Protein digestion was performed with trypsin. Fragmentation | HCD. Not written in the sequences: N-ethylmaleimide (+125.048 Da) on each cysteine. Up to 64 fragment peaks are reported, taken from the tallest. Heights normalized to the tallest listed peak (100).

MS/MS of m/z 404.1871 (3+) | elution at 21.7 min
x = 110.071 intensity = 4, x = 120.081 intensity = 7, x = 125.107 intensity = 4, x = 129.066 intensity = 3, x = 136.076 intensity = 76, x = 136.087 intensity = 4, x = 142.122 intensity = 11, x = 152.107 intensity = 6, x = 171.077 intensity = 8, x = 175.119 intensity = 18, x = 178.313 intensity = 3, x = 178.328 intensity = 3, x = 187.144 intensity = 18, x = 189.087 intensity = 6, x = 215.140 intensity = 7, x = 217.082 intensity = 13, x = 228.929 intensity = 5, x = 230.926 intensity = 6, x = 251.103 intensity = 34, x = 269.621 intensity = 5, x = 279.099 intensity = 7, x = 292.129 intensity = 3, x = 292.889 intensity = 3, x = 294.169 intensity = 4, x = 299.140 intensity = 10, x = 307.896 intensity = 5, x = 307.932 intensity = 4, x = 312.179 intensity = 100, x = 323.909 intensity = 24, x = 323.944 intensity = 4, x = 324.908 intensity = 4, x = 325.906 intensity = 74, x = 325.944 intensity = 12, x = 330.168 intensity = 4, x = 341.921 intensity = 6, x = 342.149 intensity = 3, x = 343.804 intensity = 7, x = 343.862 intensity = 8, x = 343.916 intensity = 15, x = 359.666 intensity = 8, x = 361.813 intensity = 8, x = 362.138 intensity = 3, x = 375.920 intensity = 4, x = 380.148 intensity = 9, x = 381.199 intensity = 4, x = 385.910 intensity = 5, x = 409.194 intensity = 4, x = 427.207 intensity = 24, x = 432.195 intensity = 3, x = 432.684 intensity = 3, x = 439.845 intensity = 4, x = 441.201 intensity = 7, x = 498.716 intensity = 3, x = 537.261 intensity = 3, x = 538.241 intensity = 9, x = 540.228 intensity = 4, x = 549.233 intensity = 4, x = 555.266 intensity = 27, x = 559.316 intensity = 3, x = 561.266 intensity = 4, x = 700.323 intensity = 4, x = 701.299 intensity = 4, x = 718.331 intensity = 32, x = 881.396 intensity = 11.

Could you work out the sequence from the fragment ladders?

With m/z 404.1871 and charge 3+, the precursor has a neutral mass of 1209.539 Da.

y series (read from the C-terminus; start 19.018, water plus a proton):
y1 175.119: +156.101 = R
y2 312.179: +137.060 = H
y3 427.207: +115.028 = a mass that would fit D
y4 555.266: +128.059 = Q
y5 718.331: +163.065 = Y
y6 881.396: +163.065 = Y
Step from the last y ion to MH+: 329.15 = residues not identified by this step

In the b series, reading runs from the N-terminus and begins at a proton (1.007):
b2 215.140: +214.133 = a gap, perhaps L/I + T
b3 330.168: +115.028 = D

So far the sequence reads <214.133>DYYQ<115.028>HR, with masses in place of the unread parts.

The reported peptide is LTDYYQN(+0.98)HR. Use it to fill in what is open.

214.133: LT, 214.132 by calculation
115.028: N(+0.98), 115.027 by calculation
The whole peptide comes to 1209.541 Da, against 1209.539 measured.

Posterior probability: 0.99
Peak labels: {"y1": 175.119, "y2": 312.179, "y3": 427.207, "y4": 555.266, "y5": 718.331, "y5^2+": 359.666, "y6": 881.396, "y6^2+": 441.201, "y7^2+": 498.716, "y8^2+": 549.233, "b2": 215.140, "b3": 330.168, "y2-H2O": 294.169, "y3-H2O": 409.194, "y4-NH3": 538.241, "y4-NH3^2+": 269.621, "y5-NH3": 701.299, "y6-NH3^2+": 432.684, "y8-H2O^2+": 540.228, "a2": 187.144, "int. TD-CO": 189.087, "int. TD": 217.082, "int. DY-CO": 251.103, "int. DY": 279.099, "int. YQ": 292.129, "int. TDY-H2O": 362.138, "int. TDY": 380.148, "H immonium": 110.071, "Y immonium": 136.076}